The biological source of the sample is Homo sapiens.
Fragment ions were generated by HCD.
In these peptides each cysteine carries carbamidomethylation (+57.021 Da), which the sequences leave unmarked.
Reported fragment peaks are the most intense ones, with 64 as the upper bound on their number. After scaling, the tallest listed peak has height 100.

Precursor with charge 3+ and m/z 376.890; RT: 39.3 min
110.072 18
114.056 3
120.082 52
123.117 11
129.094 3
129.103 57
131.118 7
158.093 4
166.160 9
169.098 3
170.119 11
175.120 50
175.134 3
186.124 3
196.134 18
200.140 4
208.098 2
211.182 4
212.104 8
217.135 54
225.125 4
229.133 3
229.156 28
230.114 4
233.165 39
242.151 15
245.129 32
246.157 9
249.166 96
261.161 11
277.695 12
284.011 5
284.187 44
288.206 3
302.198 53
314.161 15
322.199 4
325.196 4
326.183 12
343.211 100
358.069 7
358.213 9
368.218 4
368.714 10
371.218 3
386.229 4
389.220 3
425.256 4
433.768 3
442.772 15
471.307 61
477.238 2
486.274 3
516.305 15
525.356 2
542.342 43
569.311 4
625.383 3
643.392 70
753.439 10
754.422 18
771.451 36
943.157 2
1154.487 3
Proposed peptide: PFLQTAKPAR
Assignment confidence: secure
Chemical formula: C52H85N15O13 | Theoretical neutral mass: 1127.6451 Da | Share of listed intensity explained: 61% | Backbone bonds with an ion: 9 of 9 | From protein: Ciliated left-right organizer ZP-N domains-containing protein (CIROZ, Q8N9H9) | Organism: Homo sapiens | Stretches of unproven order: none
Peaks accounted for: imm(F) 120.082; y1-NH3 158.093; int(PA) 169.098; y1 175.120; int(AK) 200.140; int(QT-H2O) 212.104; a2 217.135; y2-NH3 229.133; int(QT) 230.114; int(FL-CO) 233.165; int(LQ) 242.151; b2 245.129; y2 246.157; int(FL) 261.161; y6++ 322.199; y3-NH3 326.183; y3 343.211; b3 358.213; prec-NH3+++ 371.218; y7++ 386.229; int(FLQ) 389.220; y8-H2O++ 433.768; y8++ 442.772; y4 471.307; b4 486.274; y9++ 516.305; y5 542.342; b5-H2O 569.311; y6-H2O 625.383; y6 643.392; y7-H2O 753.439; y7-NH3 754.422; y7 771.451